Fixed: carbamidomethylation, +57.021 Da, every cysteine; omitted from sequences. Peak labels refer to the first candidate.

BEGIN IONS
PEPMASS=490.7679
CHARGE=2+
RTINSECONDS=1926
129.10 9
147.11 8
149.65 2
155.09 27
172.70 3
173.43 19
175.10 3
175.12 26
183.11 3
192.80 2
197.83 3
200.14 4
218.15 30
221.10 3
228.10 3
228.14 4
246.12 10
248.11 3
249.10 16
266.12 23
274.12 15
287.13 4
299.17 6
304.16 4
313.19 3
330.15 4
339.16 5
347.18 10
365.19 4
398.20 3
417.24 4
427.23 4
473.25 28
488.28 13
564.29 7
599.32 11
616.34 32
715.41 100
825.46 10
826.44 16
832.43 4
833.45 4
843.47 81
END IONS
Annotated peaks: 175.12: y1 +R; 304.16: y2 +E; 417.24: y3 +L; 488.28: y4 +A; 616.34: y5 +Q; 715.41: y6 +V; 843.47: y7 +Q; 266.12: b2 +HQ; 365.19: b3 +V; 564.29: b5 +QA; 287.13: y2-NH3; 599.32: y5-NH3; 825.46: y7-H2O; 826.44: y7-NH3; 248.11: b2-H2O; 249.10: b2-NH3; 347.18: b3-H2O; 200.14: internal-QV-CO; 228.14: internal-QV; 299.17: internal-VQA; 313.19: internal-QAL; 427.23: internal-QVQA
Peptide: HQVQALER (0.99)
Mods: none
Molecular formula: C41H69N15O13
Calculated mass: 979.5199 Da
Backbone bonds with an ion: 7 of 7
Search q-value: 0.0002
Protein's organism: Mus musculus
Residues whose order the peaks leave open: none

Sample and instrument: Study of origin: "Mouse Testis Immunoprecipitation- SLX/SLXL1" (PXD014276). The sample originates from Mus musculus. Immunoprecipitation of SLX/SLXL1 from mouse testis lysate followed by mass spectrometry. Testes from wild type, Slx knockout, Slxl1 knockout and double knockout males were compared to identify interacting proteins. Sample details: material: testis lysate; treatment: SLX/SLXL1 antibody immunoprecipitation. Protease: trypsin. The method of fragmentation was HCD.